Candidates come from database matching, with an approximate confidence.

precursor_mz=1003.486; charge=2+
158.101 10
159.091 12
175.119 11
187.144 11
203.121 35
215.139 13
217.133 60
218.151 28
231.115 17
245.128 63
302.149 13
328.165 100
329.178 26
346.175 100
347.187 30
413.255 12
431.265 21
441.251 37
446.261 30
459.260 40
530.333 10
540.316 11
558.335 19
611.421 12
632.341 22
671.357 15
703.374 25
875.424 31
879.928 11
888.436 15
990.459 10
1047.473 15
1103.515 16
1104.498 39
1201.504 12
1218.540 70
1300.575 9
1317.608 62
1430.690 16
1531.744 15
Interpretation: MVPFTIVNGGN[Deamidated]GDAWVEAK
Certainty: firm
Backbone bonds with an ion: 15 of 18
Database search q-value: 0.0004
Source protein: Chaperone protein DnaK (dnaK, Q5LWJ6)
Fragment assignments: 159.09 is imm(W), 187.14 is int TI-CO, 203.12 is a2, 215.14 is int TI, 217.13 is int PF-CO, 218.15 is y2, 231.12 is b2, 245.13 is int PF, 328.17 is b3, 329.18 is y3-H2O, 346.18 is int PFT, 347.19 is y3, 446.26 is y4, 459.26 is int PFTI, 632.34 is y5, 671.36 is b6-H2O, 703.37 is y6, 875.42 is y8, 879.93 is y17-NH3^2, 888.44 is y17^2, 990.46 is y9, 1047.47 is y10, 1104.50 is y11, 1201.50 is y12-NH3, 1218.54 is y12, 1300.58 is y13-NH3, 1317.61 is y13, 1430.69 is y14, 1531.74 is y15

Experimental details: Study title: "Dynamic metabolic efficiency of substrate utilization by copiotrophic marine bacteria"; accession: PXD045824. The study covers Alteromonas macleodii and Ruegeria pomeroyi DSS-3. Recorded for this sample: strain: DSS-3; material: cells; medium: acetate. Proteins were cut into peptides with trypsin. The mass spectrometer used for acquisition was Orbitrap Fusion.